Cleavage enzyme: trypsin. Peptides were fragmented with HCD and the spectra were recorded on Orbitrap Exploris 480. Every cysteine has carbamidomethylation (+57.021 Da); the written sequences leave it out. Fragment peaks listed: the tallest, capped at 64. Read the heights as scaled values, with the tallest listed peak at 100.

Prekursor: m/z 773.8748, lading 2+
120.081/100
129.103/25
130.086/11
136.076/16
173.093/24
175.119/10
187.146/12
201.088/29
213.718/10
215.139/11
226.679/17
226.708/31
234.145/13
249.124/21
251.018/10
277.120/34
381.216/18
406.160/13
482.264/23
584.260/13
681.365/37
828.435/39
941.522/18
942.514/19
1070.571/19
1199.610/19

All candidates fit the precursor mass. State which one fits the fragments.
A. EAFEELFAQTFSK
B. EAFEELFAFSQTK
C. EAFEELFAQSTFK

EAFEELFAQTFSK, choice A. Series b and y, matched ions: 9 for A, 6 for B and 7 for C.

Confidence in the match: 0.99
What each peak is:
120.081	immonium F
129.103	y1-H2O
130.086	y1-NH3
173.093	a2
201.088	b2
234.145	y2
249.124	internal TF
277.120	internal FE
381.216	y3
482.264	y4
681.365	y6
828.435	y7
941.522	y8
1070.571	y9
1199.610	y10